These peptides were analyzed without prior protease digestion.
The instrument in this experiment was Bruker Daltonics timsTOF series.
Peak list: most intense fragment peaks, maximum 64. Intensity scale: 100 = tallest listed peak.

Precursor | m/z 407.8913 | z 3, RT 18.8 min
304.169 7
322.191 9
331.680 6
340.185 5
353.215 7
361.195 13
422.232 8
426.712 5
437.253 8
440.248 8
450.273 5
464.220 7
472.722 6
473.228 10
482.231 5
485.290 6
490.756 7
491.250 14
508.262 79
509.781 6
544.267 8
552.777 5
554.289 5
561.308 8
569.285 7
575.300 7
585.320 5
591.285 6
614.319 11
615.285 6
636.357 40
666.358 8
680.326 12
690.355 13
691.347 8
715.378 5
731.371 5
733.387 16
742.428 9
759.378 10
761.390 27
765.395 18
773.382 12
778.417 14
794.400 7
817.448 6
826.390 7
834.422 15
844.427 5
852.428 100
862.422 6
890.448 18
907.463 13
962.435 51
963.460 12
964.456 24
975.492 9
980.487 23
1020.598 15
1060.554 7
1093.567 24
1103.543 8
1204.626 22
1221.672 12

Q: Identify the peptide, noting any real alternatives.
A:
* KIQSEKFRW - 99%

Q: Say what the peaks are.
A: 361.195 [y2], 508.262 [y3], 636.357 [y4], 765.395 [y5], 852.428 [y6], 980.487 [y7], 1093.567 [y8], 834.422 [y6-H2O], 963.460 [y7-NH3], 482.231 [y7-NH3 2+], 353.215 [b3-NH3], 440.248 [b4-NH3], 569.285 [b5-NH3], 422.232 [b7-H2O 2+], 1221.672 [precursor], 304.169 [FR internal], 473.228 [QSEK internal], 561.308 [EKFR internal]

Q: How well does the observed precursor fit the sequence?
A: The theoretical value, m/z 407.8961, yields a relative error of -11.9 ppm.

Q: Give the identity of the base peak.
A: You are looking at y6 at m/z 852.428, which corresponds to the last 6 residues (SEKFRW), charge 1+.

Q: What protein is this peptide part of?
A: Kinesin-associated protein 3 (KIFAP3, Q92845), residues 670 to 678.

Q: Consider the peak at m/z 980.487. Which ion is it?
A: The ion y7 accounts for m/z 980.487: the last 7 residues (QSEKFRW), charge 1+.